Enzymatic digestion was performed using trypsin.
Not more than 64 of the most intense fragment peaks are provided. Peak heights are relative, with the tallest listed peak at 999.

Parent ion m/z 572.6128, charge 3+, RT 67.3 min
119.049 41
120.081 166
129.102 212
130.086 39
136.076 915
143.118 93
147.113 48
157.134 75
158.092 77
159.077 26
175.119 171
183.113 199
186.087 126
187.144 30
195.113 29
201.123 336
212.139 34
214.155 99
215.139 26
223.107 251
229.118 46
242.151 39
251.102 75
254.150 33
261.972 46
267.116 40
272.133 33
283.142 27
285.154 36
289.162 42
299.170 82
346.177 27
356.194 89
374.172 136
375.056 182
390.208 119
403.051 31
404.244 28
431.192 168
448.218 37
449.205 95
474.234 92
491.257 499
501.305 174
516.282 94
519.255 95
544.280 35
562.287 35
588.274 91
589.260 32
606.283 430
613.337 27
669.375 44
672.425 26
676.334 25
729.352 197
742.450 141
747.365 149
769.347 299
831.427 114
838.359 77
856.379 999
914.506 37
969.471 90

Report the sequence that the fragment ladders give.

Neutral mass 1714.817 Da (precursor m/z 572.6128, 3+).

Reading from the C-terminal end, the y series starts at water plus a proton (19.018):
y1 175.119: +156.101 = R
y2 289.162: +114.043 = N
y3 390.208: +101.046 = T
y4 491.257: +101.049 = T
y5 606.283: +115.026 = D
y6 769.347: +163.064 = Y
y7 856.379: +87.032 = S
y8 969.471: +113.092 = L/I
Subtract the last y ion from the whole peptide (MH+): 746.35 = a gap, left open

With a proton (1.007) as the starting point, the b ladder from the N-terminus reads:
b2 229.118: +228.111 = a gap that fits D + L/I, or E + V, or M + P (order open)
b4 449.205: +220.087 = a gap that fits G + Y (order open)
b5 562.287: +113.082 = L/I
b6 676.334: +114.047 = N
b7 747.365: +71.031 = A

Sequence with mass gaps: [gap 228.111][gap 220.087]LNALSYDTTNR. L is written for L/I.

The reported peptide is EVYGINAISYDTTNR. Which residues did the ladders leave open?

228.111 Da is EV, whose residues add up to 228.111.
220.087 Da is YG, whose residues add up to 220.085.
Its calculated mass is 1714.816 Da, and the precursor gives 1714.817.

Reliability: 99%
Identified fragments: 136.08 imm Y | 158.09 y1-NH3 | 175.12 y1 | 186.09 int NA | 201.12 a2 | 223.11 int SY-CO | 229.12 b2 | 251.10 int SY | 272.13 y2-NH3 | 285.15 int GIN | 289.16 y2 | 299.17 int INA | 356.19 int GINA | 374.17 b3-H2O | 390.21 y3 | 431.19 b4-H2O | 448.22 int YGIN | 449.21 b4 | 474.23 y4-NH3 | 491.26 y4 | 544.28 b5-H2O | 562.29 b5 | 588.27 y5-H2O | 589.26 y5-NH3 | 606.28 y5 | 676.33 b6 | 729.35 b7-H2O | 747.37 b7 | 769.35 y6 | 838.36 y7-H2O | 856.38 y7 | 969.47 y8